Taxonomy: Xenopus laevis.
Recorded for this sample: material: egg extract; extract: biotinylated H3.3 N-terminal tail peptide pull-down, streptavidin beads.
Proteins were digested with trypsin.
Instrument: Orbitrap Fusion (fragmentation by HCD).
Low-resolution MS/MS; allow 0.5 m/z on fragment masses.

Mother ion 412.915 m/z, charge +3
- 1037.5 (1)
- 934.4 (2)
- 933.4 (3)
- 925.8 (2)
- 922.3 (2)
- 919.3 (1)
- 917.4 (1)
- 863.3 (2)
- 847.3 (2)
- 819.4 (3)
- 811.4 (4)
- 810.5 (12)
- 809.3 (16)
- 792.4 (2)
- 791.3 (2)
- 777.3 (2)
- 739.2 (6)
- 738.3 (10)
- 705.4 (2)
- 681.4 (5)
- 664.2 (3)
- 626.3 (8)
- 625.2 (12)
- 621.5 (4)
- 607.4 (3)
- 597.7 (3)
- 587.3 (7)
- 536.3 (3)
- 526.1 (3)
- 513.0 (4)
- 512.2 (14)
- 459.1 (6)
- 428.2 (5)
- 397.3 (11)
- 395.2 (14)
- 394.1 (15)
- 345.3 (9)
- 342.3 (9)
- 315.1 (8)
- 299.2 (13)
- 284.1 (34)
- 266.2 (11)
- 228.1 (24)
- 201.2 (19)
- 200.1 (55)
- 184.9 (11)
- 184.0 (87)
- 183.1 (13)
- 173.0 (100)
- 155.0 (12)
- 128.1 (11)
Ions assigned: 284.1 [y2] | 397.3 [y3] | 512.2 [y4] | 625.2 [y5] | 738.3 [y6] | 809.3 [y7] | 315.1 [b3] | 428.2 [b4] | 266.2 [y2-H2O] | 607.4 [y5-H2O] | 791.3 [y7-H2O] | 183.1 [b2-H2O] | 173.0 [a2] | 513.0 [y4 iso1] | 739.2 [y6 iso1]
Shortlist:
1. SINLALLDLHK 99%
Backbone bonds with an ion: 7 of 10; Source protein: Ferritin (MGC68606, Q6PG53); Location: 108-118; Species: Xenopus laevis; Measured neutral mass: 1235.723 Da